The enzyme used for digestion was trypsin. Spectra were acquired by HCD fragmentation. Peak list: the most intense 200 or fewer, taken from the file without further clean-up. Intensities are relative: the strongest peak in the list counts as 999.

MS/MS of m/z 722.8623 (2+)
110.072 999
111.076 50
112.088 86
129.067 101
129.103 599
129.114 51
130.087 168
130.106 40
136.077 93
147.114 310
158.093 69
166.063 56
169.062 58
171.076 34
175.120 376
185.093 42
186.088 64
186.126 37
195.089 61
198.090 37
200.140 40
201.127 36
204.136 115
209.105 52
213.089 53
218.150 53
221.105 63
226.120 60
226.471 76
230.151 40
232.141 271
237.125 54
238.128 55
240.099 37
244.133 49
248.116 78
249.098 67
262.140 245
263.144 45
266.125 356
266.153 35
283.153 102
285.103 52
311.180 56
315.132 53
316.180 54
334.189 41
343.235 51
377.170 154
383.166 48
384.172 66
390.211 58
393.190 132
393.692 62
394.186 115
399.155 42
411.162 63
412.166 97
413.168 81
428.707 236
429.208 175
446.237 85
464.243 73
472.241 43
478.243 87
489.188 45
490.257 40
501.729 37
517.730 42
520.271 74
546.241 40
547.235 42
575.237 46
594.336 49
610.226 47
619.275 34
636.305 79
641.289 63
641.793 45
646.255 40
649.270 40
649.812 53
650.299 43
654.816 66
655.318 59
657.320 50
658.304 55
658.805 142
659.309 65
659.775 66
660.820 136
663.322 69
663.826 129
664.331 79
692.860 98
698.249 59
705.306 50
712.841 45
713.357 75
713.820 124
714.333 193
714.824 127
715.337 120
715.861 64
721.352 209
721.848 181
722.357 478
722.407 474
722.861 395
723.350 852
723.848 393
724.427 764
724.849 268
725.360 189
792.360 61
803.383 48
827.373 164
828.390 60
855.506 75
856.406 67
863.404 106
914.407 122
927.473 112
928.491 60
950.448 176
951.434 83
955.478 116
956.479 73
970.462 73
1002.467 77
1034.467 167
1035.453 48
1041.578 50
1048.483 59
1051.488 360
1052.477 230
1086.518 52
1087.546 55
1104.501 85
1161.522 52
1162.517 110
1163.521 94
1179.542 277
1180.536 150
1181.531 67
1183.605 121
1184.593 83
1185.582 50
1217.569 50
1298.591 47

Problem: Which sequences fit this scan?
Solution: {"ARYEHGAAVIDDK": "99%"}

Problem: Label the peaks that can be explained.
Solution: [(110.07, "imm. H"), (129.10, "y1-H2O"), (722.86, "prec^2"), (266.13, "HGA internal"), (147.11, "y1"), (262.14, "y2"), (428.71, "b8^2"), (714.33, "b6"), (429.21, "b8^2+i"), (130.09, "y1-NH3"), (377.17, "y3"), (393.19, "b7^2"), (1183.61, "b11"), (715.34, "b6+i"), (955.48, "b9"), (136.08, "imm. Y"), (478.24, "b9^2"), (112.09, "imm. R-NH3"), (956.48, "b9+i"), (856.41, "b8"), (641.29, "b12-NH3^2"), (393.69, "b7^2+i"), (649.81, "b12^2"), (129.11, "imm. R"), (111.08, "imm. H+i"), (657.32, "b5"), (1217.57, "y11"), (244.13, "y2-H2O"), (263.14, "y2+i"), (641.79, "b12-NH3^2+i"), (472.24, "y4-H2O"), (130.11, "y1-H2O+i"), (490.26, "y4")]

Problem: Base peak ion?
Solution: Assignment for m/z 110.072: imm. H, i.e. the immonium ion of histidine.